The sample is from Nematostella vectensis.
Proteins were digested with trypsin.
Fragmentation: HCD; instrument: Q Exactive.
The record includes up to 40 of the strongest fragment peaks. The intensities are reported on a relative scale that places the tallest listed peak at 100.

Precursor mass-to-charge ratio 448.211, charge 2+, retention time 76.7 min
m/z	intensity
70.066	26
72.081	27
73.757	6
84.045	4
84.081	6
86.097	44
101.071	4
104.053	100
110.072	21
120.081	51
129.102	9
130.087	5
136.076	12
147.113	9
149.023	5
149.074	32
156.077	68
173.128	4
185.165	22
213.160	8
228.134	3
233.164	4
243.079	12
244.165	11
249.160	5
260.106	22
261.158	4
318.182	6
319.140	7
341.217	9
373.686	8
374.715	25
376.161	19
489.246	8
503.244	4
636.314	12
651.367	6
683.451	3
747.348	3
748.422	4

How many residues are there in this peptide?
Residue count: 7.

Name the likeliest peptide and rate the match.
1. MQFLGYH, 99%

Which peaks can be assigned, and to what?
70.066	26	?
72.081	27	?
73.757	6	?
84.045	4	imm(Q-NH3)
84.081	6	?
86.097	44	imm(L/I)
101.071	4	imm(Q)
104.053	100	imm(M)
110.072	21	imm(H)
120.081	51	imm(F)
129.102	9	?
130.087	5	?
136.076	12	imm(Y)
147.113	9	?
149.023	5	?
149.074	32	?
156.077	68	y1
173.128	4	?
185.165	22	?
213.160	8	?
228.134	3	?
233.164	4	FL-CO internal
243.079	12	b2-NH3
244.165	11	?
249.160	5	?
260.106	22	b2
261.158	4	FL internal
318.182	6	FLG internal
319.140	7	y2
341.217	9	?
373.686	8	?
374.715	25	?
376.161	19	y3
489.246	8	y4
503.244	4	?
636.314	12	y5
651.367	6	?
683.451	3	?
747.348	3	y6-NH3
748.422	4	?

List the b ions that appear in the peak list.
b2.

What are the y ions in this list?
y1, y2, y3, y4 and y5.

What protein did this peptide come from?
Vitellogenin (NEMVEDRAFT_v1g205229, A7S177), residues 752 to 758.

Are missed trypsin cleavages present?
Missed sites: 0.